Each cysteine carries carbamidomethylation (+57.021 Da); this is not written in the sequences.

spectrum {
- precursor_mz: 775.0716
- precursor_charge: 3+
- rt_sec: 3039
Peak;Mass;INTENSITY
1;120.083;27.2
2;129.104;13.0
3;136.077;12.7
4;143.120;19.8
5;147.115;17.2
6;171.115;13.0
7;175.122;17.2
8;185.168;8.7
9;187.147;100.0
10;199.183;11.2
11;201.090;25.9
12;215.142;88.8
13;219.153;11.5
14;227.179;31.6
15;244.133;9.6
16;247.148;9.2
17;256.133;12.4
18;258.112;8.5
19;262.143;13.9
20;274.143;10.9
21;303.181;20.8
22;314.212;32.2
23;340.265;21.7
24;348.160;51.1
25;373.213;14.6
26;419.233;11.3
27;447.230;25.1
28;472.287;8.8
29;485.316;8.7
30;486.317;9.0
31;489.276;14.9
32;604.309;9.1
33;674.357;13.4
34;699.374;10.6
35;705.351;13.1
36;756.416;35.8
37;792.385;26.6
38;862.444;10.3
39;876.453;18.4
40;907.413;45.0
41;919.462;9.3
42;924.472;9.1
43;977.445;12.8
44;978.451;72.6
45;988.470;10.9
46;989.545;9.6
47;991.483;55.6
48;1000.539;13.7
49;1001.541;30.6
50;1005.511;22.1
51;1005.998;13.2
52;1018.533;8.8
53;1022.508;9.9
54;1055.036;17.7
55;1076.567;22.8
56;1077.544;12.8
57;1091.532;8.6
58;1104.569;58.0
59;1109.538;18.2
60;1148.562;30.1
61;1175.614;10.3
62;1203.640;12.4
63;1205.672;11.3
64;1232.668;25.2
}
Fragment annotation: [(187.15, "a2"), (215.14, "b2"), (978.45, "y9"), (907.41, "y8"), (314.21, "b3"), (1148.56, "y11"), (792.39, "y7"), (1232.67, "b12"), (1076.57, "b10"), (143.12, "int(GL-CO)"), (1055.04, "y20^2"), (147.12, "y1"), (489.28, "y4"), (262.14, "y2"), (705.35, "y6"), (171.12, "int(GL)"), (129.10, "y1-H2O"), (136.08, "imm. Y"), (244.13, "y2-H2O"), (1091.53, "y10")]
Possible peptides: {"TIVYGLDKDAVGIADSTDNIDK": "very high, 99%"}
PTMs: none | Formula: C100H163N25O38 | Precursor error: +14.6 ppm | Backbone bonds with an ion: 12 of 21 | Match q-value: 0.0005 | Taxon: Brochothrix thermosphacta
Likely co-fragmented peptide: AEFVIDTTGEALER, 2+, precursor 775.90. Ions: y1 175.12, b2 201.09, b3 348.16, b4 447.23, y6 674.36, y8 876.45, y9 991.48, y10 1104.57, y11 1203.64

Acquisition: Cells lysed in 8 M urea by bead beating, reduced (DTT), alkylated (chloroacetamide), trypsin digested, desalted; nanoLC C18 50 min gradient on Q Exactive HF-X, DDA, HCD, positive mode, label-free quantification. Experimental condition: material: bacterial cells; medium: meat simulation medium; time: exponential growth phase. Digested with trypsin. Spectra were recorded on Q Exactive HF-X using HCD fragmentation.